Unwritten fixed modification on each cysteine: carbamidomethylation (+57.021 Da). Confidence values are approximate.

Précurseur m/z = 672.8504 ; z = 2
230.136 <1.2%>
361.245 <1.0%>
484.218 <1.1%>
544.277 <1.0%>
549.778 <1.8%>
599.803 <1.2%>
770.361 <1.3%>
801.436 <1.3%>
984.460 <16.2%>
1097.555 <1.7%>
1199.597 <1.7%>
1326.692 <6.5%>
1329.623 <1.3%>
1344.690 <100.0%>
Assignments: 361.25 = y3 +ITK; 801.44 = y7; 770.36 = b6; 984.46 = b8 +VD; 1097.56 = b9 +I; 599.80 = b10^2+ +T; 484.22 = b8-17^2+; 1344.69 = p
Candidate: CNLRPEVDITK
How sure: very strong, 99%
Modifications: only the fixed ones; Elemental formula: C56H97N17O19S; Precursor mass error: -0.4 ppm; Matched intensity: 90%; Bonds covered: 5 of 10; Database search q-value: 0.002; Neutral mass: 1343.686 Da; Residues the ladder does not order: C1-R4, P5-E6, V7-D8

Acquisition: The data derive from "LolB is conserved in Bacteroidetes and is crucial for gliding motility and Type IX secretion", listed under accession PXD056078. The sample was sourced from Flavobacterium johnsoniae. Digest: trypsin. The data come from timsTOF Pro.